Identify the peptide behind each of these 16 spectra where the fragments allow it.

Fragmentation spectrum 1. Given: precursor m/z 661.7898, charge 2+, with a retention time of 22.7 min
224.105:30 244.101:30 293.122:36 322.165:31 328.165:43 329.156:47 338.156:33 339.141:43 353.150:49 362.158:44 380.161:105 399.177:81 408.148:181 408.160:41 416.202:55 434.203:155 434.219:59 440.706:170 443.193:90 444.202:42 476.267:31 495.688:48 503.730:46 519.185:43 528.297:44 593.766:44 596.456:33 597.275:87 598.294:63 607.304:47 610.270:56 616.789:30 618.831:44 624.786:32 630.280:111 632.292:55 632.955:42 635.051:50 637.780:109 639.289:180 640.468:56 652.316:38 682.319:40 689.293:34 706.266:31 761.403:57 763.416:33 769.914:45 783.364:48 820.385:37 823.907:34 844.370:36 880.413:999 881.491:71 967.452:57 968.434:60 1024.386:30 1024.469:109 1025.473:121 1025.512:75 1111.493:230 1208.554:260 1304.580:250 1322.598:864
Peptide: [+57.0215]-GPSGSPWYGSDR
Confidence in the match: unlikely
Annotated peaks:
* 880.413 = y7
* 1322.598 = prec
* 1208.554 = y11
* 1111.493 = y10
* 440.706 = y7^2
* 434.203 = y4
* 1025.473 = y9 iso1
* 1024.469 = y9
* 443.193 = b5
* 597.275 = y5
* 503.730 = y9-18^2

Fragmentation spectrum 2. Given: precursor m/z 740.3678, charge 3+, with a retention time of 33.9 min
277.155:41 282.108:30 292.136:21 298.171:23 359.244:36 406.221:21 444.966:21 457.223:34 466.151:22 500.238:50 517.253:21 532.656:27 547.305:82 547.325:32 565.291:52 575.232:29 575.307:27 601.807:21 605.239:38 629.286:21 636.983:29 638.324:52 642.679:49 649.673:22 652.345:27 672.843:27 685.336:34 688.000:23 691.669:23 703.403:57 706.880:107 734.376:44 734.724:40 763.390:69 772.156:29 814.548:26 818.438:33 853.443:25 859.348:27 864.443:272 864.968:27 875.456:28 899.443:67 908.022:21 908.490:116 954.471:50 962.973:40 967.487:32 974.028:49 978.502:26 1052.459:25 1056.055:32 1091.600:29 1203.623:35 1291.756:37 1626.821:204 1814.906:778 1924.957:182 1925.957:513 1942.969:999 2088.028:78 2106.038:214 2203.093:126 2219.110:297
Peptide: not identified

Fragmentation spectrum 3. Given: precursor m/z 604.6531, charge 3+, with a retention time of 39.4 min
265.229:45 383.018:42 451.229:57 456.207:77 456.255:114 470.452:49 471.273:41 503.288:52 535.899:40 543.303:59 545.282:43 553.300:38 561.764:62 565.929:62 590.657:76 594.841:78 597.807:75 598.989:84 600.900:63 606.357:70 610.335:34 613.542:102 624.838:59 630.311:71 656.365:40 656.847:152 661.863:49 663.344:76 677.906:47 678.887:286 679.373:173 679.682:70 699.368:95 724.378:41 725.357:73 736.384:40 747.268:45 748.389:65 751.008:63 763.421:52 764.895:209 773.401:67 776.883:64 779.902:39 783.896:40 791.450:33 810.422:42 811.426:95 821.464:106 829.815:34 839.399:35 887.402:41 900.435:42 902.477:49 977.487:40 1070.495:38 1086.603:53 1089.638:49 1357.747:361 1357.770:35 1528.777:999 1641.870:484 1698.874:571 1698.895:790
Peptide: unassigned

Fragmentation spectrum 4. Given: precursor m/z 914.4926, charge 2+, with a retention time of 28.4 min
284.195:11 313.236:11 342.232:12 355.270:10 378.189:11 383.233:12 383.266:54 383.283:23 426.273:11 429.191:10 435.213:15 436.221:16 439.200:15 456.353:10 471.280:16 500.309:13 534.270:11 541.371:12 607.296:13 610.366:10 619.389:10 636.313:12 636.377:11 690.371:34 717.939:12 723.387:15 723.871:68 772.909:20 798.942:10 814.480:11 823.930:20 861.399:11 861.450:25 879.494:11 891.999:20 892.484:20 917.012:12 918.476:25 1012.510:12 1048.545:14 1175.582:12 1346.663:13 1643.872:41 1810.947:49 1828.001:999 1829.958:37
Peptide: AIVVVGDK[+57.0215]QGNVGVGC[+57.0215]AK
Confidence in the match: unlikely
Annotated peaks:
* 1828.001 = prec
* 383.266 = b4
* 1643.872 = y16
* 690.371 = y7
* 861.450 = y9
* 772.909 = y15^2
* 435.213 = y4
* 1346.663 = y13
* 636.313 = y12-18^2
* 378.189 = y3
* 534.270 = y5
* 284.195 = b3
* 636.377 = b7-18

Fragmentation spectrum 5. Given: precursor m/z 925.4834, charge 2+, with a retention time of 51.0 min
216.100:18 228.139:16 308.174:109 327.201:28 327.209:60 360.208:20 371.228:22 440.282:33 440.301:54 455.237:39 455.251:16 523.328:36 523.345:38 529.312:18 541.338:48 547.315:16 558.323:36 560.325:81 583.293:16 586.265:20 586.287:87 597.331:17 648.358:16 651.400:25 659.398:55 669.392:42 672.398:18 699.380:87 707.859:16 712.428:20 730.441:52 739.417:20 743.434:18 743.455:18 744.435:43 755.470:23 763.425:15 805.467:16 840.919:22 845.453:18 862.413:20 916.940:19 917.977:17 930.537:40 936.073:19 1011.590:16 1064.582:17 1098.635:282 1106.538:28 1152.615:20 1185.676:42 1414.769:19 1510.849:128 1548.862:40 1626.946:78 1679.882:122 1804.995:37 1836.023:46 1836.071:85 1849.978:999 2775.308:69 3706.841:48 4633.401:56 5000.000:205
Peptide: [+57.0215]-IHFMLSSYAPVISAEK
Confidence in the match: unlikely
Annotated peaks:
* 1849.978 = prec
* 1679.882 = y15
* 308.174 = b2
* 699.380 = b5
* 586.287 = b4
* 455.237 = b3
* 743.434 = y7
* 529.312 = y5-18
* 1064.582 = y10
* 547.315 = y5

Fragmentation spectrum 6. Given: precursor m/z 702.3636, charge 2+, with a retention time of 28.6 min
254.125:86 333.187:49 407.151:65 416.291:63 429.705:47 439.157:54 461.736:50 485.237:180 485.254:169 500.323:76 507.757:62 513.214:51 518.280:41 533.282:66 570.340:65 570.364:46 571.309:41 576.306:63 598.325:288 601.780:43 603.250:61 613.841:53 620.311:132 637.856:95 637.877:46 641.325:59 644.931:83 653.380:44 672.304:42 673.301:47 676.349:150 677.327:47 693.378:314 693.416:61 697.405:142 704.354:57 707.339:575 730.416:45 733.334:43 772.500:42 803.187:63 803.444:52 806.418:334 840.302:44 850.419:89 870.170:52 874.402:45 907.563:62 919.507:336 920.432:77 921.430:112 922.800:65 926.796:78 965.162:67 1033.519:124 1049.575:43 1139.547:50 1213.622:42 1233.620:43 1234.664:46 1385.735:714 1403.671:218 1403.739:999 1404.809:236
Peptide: [+57.0215]-LGEQLVSSAEGTR
Confidence in the match: possible
Other possibilities: LGE[+57.0215]QLVSSAEGTR (unlikely)
Annotated peaks (top candidate):
* 707.339 = y7
* 919.507 = y9
* 806.418 = y8
* 598.325 = b5
* 485.237 = b4
* 697.405 = b6
* 620.311 = y6
* 533.282 = y5
* 333.187 = y3
* 1233.620 = y12

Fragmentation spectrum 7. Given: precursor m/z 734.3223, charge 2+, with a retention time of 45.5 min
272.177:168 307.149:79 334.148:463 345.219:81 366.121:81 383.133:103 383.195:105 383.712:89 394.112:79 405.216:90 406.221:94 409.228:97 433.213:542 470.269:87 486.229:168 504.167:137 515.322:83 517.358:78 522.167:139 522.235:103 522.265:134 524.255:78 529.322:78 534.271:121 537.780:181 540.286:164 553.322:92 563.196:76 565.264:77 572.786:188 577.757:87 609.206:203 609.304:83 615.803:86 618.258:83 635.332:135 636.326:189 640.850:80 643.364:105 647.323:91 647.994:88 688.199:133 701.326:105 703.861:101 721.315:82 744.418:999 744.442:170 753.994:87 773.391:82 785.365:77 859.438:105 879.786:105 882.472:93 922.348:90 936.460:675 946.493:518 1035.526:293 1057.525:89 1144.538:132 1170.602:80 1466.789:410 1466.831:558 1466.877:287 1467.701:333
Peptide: C[+39.9949]YSQSDPIFDPR
Confidence in the match: possible
Annotated peaks:
* 744.418 = y6
* 946.493 = y8
* 609.206 = b5
* 572.786 = y10-17^2
* 537.780 = y9^2
* 272.177 = y2
* 522.167 = b4
* 504.167 = b4-18
* 1144.538 = y10-17
* 534.271 = y4
* 859.438 = y7
* 1057.525 = y9-17
* 366.121 = a3
* 394.112 = b3

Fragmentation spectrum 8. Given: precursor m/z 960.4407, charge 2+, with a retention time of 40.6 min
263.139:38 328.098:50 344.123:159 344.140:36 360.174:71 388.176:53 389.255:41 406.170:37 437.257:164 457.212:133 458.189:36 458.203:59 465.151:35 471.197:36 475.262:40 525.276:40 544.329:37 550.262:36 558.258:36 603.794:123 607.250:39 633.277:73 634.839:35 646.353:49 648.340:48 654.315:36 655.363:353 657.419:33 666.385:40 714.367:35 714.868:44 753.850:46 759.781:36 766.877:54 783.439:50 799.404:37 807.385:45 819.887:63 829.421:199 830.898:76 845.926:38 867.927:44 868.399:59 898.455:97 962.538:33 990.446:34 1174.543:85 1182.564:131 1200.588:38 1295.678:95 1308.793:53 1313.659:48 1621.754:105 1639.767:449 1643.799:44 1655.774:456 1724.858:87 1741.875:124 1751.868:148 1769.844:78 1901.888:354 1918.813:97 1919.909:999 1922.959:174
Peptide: C[+57.0215]GAVTGSLGQC[+57.0215]YNYLTR
Confidence in the match: possible
Annotated peaks:
* 1919.909 = prec
* 829.421 = y6
* 1741.875 = y16-18
* 1174.543 = y9
* 633.277 = b7
* 360.174 = a4
* 766.877 = y13^2
* 388.176 = b4
* 648.340 = y5-18
* 807.385 = y14-18^2
* 389.255 = y3
* 550.262 = y8-18^2
* 471.197 = b5-18

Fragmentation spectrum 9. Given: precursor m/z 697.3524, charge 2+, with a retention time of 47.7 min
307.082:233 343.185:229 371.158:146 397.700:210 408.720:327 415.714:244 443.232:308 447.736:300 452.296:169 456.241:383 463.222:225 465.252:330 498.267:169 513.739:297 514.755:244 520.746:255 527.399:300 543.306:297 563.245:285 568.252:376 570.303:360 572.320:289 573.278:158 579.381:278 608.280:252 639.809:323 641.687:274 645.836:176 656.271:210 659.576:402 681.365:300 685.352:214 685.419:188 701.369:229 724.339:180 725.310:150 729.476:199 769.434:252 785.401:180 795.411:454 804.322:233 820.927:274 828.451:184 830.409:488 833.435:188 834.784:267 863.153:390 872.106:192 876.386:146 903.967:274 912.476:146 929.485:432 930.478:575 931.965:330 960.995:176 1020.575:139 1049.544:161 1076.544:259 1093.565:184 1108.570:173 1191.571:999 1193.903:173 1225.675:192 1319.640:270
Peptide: RQELSDTVFDIA
Confidence in the match: possible
Annotated peaks:
* 1191.571 = b10
* 830.409 = b7
* 929.485 = b8
* 456.241 = b8-18^2
* 1076.544 = b9

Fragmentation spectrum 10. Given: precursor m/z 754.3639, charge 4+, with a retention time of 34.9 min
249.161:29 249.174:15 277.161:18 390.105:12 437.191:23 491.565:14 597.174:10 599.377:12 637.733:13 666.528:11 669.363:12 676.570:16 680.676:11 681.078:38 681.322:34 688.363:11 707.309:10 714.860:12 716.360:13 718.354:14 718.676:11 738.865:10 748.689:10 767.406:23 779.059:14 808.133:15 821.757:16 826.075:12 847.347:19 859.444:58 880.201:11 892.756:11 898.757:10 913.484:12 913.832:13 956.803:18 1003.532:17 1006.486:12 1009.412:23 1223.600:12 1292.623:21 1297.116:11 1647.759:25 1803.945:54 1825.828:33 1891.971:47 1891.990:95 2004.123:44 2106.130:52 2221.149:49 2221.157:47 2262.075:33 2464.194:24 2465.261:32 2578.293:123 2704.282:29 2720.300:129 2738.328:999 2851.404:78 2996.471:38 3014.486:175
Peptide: YIC[+57.0215]DNQDTISSKLKEC[+57.0215]C[+57.0215]DK[+57.0215]PLLEK
Confidence in the match: unlikely
Other possibilities: YIC[+57.0215]DNQDTISSKLK[+57.0215]EC[+57.0215]C[+57.0215]DKPLLEK (unlikely)
Annotated peaks (top candidate):
* 2738.328 = y22
* 2720.300 = y22-18
* 2578.293 = y21
* 2851.404 = y23
* 859.444 = y13^2
* 2106.130 = y17
* 2221.149 = y18
* 1891.971 = y15
* 249.161 = a2
* 437.191 = b3
* 956.803 = b23^3
* 277.161 = b2
* 821.757 = y20^3
* 599.377 = y5
* 1223.600 = y20-17^2
* 738.865 = y11^2

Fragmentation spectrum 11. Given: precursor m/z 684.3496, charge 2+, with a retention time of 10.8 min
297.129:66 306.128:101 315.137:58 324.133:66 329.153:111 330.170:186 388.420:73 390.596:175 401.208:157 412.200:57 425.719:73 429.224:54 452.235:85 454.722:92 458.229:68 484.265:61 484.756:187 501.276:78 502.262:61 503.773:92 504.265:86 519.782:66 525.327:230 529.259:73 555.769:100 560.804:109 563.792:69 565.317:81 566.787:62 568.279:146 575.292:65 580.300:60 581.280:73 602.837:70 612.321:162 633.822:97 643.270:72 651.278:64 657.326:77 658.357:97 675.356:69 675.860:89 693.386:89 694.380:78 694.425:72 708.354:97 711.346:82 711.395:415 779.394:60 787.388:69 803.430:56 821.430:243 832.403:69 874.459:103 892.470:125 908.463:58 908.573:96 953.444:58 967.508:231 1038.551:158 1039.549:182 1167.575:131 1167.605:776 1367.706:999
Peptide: TVEAGAQGEHKIQ
Confidence in the match: confident
Calculated monoisotopic mass: 1366.6841 Da
Annotated peaks:
* 1367.706 = prec
* 711.395 = y6
* 821.430 = y7-18
* 967.508 = y9
* 525.327 = y4
* 330.170 = b3
* 1039.549 = y10 iso1
* 1038.551 = y10
* 401.208 = b4
* 1167.575 = y11
* 892.470 = y8-18
* 633.822 = y12^2
* 675.860 = prec-18^2 iso1
* 693.386 = y6-18
* 657.326 = b7
* 529.259 = b6
* 675.356 = prec-18^2
* 458.229 = b5
* 324.133 = int(GEH)
* 519.782 = y10^2
* 575.292 = y11-18^2
* 484.265 = y9^2

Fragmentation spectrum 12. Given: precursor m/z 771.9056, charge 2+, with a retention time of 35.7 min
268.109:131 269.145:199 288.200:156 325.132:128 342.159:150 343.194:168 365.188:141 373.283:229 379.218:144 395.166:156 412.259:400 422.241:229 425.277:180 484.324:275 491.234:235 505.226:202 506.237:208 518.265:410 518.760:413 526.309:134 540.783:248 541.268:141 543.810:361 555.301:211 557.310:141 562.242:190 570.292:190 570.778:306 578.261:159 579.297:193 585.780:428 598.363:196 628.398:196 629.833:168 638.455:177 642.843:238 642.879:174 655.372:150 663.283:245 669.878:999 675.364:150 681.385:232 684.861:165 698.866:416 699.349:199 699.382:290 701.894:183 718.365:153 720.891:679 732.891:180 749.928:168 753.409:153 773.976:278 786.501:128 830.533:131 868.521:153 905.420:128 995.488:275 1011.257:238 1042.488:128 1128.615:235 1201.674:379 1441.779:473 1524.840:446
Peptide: [+57.0215]-FHYGLTEHQLLK
Confidence in the match: unlikely
Other possibilities: FH[+57.0215]YGLTEHQLLK (unlikely)
Annotated peaks (top candidate):
* 669.878 = y11^2
* 585.780 = b9^2
* 698.866 = b11^2
* 1201.674 = y10
* 484.324 = y4-17
* 373.283 = y3
* 505.226 = b3
* 562.242 = b4
* 342.159 = b2
* 905.420 = b7
* 1042.488 = b8

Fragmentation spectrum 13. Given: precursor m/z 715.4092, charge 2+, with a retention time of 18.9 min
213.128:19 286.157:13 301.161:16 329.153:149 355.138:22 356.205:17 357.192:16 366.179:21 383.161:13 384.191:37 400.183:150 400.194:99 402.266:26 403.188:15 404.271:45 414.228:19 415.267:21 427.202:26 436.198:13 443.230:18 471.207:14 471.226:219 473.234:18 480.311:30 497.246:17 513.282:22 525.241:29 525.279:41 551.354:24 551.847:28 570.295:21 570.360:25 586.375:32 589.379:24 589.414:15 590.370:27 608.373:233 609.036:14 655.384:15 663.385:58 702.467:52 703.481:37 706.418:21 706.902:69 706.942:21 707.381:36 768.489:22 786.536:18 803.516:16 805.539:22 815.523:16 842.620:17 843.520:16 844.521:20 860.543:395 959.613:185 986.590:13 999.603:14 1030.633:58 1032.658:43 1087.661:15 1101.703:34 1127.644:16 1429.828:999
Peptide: DVNAAVGTIK[+57.0215]TKR
Confidence in the match: likely
Annotated peaks:
* 1429.828 = prec
* 860.543 = y7
* 608.373 = y11^2
* 471.226 = b5
* 959.613 = y8
* 400.183 = b4
* 329.153 = b3
* 706.902 = prec-17^2
* 1030.633 = y9
* 702.467 = y5
* 404.271 = y3
* 1101.703 = y10
* 480.311 = y8^2
* 402.266 = y6^2
* 589.379 = y4
* 551.354 = y10^2
* 570.295 = b6
* 706.418 = prec-18^2
* 443.230 = a5
* 803.516 = y6
* 843.520 = y7-17
* 383.161 = b4-17

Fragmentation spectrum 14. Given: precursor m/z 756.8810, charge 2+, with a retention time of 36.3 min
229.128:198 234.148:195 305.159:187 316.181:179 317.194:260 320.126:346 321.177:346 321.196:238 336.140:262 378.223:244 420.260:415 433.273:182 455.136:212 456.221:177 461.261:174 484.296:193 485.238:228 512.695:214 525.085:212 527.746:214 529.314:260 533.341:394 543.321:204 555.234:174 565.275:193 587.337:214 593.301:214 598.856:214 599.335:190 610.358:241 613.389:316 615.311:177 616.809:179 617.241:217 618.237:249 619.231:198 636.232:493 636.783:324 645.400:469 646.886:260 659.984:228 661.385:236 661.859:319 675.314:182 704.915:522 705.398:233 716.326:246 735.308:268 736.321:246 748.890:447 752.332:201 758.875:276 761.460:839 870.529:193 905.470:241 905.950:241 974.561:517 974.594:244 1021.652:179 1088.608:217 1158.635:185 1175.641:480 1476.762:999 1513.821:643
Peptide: SSYSNNVDLLVSSK
Confidence in the match: probable
Calculated monoisotopic mass: 1511.7468 Da
Annotated peaks:
* 761.460 = y7
* 974.561 = y9
* 636.232 = b6-17
* 1175.641 = y11
* 533.341 = y5
* 320.126 = b3-18
* 321.177 = y3
* 735.308 = b7-17
* 1088.608 = y10
* 752.332 = b7
* 234.148 = y2

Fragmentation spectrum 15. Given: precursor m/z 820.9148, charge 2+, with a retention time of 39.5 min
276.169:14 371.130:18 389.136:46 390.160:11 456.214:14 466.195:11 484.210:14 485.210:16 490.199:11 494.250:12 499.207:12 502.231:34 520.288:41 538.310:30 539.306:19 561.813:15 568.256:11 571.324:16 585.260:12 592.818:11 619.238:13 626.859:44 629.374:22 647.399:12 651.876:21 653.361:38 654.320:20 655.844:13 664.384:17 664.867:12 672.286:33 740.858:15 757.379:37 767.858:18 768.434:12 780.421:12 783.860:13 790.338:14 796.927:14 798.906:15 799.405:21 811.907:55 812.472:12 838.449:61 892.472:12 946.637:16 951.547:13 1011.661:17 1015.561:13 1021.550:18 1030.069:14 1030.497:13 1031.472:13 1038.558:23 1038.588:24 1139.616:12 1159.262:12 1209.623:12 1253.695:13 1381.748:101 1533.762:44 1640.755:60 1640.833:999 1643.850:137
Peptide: SGDELTSLK[+57.0215]DYVTR
Confidence in the match: unlikely
Other possibilities: SGDELTSLKD[+57.0215]YVTR (unlikely)
Annotated peaks (top candidate):
* 1640.833 = prec
* 1381.748 = y11
* 838.449 = y6
* 811.907 = prec-18^2
* 389.136 = b4
* 626.859 = y10^2
* 520.288 = y4-18
* 672.286 = b7-18
* 538.310 = y4
* 1038.558 = y8
* 1021.550 = y8-17
* 484.210 = b5-18
* 276.169 = y2
* 951.547 = y7
* 585.260 = b6-18
* 1139.616 = y9

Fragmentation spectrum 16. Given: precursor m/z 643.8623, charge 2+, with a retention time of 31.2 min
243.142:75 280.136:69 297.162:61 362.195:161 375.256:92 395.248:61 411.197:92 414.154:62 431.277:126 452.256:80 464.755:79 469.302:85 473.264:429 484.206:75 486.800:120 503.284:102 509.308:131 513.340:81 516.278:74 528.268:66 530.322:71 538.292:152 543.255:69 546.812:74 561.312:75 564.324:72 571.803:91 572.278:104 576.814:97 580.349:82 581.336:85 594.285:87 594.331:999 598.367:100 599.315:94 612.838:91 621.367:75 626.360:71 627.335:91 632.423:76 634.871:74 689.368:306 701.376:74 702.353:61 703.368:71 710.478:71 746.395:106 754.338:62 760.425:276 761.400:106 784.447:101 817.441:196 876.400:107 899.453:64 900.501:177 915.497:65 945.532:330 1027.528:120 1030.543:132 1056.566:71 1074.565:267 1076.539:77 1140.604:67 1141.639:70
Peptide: VLEK[+57.0215]AWENLK
Confidence in the match: possible
Annotated peaks:
* 594.331 = y9^2
* 473.264 = y7^2
* 945.532 = y7
* 689.368 = y5
* 1074.565 = y8
* 509.308 = b4-18
* 1027.528 = b8
* 503.284 = y4
* 784.447 = b6
* 598.367 = b5
* 581.336 = b5-17
* 580.349 = b5-18
* 464.755 = y7-17^2
* 634.871 = prec-18^2
* 1056.566 = y8-18
* 1140.604 = b9

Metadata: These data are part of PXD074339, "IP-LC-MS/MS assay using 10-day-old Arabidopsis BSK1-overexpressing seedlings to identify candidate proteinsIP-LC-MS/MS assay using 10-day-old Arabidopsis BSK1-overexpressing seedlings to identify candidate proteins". The sample under study is from Arabidopsis thaliana. The study seeks proteins that interact with the kinase BSK1 in Arabidopsis. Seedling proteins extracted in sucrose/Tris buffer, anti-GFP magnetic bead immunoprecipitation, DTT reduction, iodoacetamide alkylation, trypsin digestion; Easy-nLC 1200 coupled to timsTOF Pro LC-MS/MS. Sample conditions: material: seedlings; time: 10 days; extract: anti-GFP immunoprecipitation. The digestion used trypsin. MS/MS on timsTOF Pro, fragmentation by CID.